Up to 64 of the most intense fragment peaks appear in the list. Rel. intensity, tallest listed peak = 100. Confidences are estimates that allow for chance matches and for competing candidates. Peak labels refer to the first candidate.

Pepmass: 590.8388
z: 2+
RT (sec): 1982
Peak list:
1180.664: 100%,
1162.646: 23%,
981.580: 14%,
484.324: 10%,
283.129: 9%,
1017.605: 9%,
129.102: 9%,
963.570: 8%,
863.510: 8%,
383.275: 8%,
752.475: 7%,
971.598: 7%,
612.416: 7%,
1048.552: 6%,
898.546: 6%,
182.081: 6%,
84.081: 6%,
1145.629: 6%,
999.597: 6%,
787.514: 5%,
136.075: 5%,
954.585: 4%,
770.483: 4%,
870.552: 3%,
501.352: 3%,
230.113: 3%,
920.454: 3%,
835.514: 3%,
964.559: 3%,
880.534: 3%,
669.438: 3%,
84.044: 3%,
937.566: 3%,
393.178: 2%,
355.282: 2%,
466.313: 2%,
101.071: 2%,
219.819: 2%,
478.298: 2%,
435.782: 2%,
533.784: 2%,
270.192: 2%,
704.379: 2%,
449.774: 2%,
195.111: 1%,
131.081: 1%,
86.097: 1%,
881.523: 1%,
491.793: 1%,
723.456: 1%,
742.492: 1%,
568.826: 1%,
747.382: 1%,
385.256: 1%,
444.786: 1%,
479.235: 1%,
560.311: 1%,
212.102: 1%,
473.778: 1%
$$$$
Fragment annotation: 182.081 y1; 283.129 y2; 270.192 b2; 383.275 b3; 484.324 b4; 612.416 b5; 669.438 b6; 770.483 b7; 898.546 b8; 449.774 b8^2; 999.597 b9; 393.178 y3-H2O; 466.313 b4-H2O; 752.475 b7-H2O; 880.534 b8-H2O; 881.523 b8-NH3; 981.580 b9-H2O; 491.793 b9-NH3^2; 355.282 a3; 742.492 a7; 870.552 a8; 971.598 a9; 1180.664 precursor; 84.044 imm. Q-NH3; 84.081 imm. K-NH3; 86.097 imm. L/I; 101.071 imm. Q; 136.075 imm. Y
Plausible peptides:
1) RIITKGTQTY (very strong, 99%)
Mods: none | Monoisotopic mass: 1179.6612 Da | Error: +1.6 ppm | Cleavages seen: 8 of 9 | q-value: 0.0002 | From protein: DNA mismatch repair protein Msh6 (MSH6, P52701) | Taxon: Homo sapiens | Neutral mass: 1179.663 Da | Order taken from the database: R1-I2

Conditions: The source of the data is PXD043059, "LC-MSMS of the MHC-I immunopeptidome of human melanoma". The sample was sourced from Homo sapiens. Recorded for this sample: extract: MHC class I immunoprecipitated peptides. There was no protease digestion in this experiment. For these measurements the instrument was orbitrap.